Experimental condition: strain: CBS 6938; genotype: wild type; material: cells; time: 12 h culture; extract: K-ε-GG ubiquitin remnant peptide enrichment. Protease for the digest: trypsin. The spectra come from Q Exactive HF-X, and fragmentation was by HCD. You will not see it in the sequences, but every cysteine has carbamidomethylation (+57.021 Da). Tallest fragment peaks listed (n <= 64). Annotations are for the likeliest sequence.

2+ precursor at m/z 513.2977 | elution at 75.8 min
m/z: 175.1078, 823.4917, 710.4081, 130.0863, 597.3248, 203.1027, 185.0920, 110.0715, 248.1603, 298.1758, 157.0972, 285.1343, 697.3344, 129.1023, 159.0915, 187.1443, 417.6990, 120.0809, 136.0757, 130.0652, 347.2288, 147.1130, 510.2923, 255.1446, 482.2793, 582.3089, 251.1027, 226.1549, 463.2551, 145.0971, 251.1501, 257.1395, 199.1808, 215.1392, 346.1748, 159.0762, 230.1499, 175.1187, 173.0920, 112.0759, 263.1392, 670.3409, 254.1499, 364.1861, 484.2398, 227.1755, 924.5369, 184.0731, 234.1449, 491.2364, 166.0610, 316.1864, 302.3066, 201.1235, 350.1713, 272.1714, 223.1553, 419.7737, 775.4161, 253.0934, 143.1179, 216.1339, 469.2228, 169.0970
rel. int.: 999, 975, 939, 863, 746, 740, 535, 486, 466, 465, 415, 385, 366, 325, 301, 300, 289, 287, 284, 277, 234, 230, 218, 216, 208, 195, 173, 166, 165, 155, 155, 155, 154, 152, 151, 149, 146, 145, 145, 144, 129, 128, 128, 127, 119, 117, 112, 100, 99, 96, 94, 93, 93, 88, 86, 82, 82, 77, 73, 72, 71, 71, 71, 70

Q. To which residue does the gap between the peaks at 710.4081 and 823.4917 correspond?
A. Delta = 113.0836; match: leucine or isoleucine (L/I) (residue mass 113.0841).

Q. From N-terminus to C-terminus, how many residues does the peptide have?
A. Residues: 9.

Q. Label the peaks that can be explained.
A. 147.1130: y1 +K, 248.1603: y2 +T, 347.2288: y3 +V, 510.2923: y4 +Y, 597.3248: y5 +S, 710.4081: y6 +L, 823.4917: y7 +L, 924.5369: y8 +T, 203.1027: b2 +TT, 316.1864: b3 +L, 129.1023: y1-H2O, 130.0863: y1-NH3, 230.1499: y2-H2O, 185.0920: b2-H2O, 298.1758: b3-H2O, 175.1078: a2, 187.1443: int TL-CO, 199.1808: int LL-CO, 201.1235: int LS, 215.1392: int TL, 227.1755: int LL, 251.1027: int SY, 263.1392: int YV, 346.1748: int LSY-H2O, 350.1713: int SYV, 364.1861: int LSY, 463.2551: int LSYV, 136.0757: imm Y

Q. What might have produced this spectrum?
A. TTLLSYVTK (very strong)

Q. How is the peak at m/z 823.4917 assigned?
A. You are looking at y7 at m/z 823.4917, which corresponds to the last 7 residues (LLSYVTK), charge 1+.

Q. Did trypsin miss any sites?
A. No missed sites.

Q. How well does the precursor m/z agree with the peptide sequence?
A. The deviation from the calculated m/z of 513.2975 is +0.4 ppm.

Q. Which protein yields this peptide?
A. glucan endo-1,3-beta-D-glucosidase (A0A0F7SU62), residues 169 to 177 (not unique: other genes encoding it, 1).